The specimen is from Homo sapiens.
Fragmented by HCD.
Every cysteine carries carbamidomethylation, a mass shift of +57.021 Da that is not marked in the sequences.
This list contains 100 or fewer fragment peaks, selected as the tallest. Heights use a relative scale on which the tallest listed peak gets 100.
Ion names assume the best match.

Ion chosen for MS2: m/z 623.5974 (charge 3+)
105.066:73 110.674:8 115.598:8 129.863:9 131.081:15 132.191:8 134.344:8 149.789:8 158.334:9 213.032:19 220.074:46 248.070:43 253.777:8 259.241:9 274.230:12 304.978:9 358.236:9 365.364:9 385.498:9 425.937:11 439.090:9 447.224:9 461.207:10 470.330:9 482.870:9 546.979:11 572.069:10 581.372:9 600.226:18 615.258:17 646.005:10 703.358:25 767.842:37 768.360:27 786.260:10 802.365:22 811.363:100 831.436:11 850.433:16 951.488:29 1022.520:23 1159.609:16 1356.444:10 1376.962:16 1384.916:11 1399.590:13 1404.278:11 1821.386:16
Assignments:
ion	m/z
a2	220.07
b2	248.07
y7	703.36
y14 2+	767.84
y15-H2O 2+	802.37
y15 2+	811.36
y8	850.43
y9	951.49
y10	1022.52
Potential peptides:
1) SCSSCQHATFGTNGAQR	0.90
PTMs: only the fixed ones
Elemental formula: C72H113N27O28S2
Theoretical neutral mass: 1867.7690 Da
Precursor error: +0.7 ppm
Intensity explained: 40%
Bonds covered: 6 of 16
From protein: Histidine-rich glycoprotein (HRG, P04196)
Residues: 323-339
Protein's organism: Homo sapiens
Neutral mass: 1867.770 Da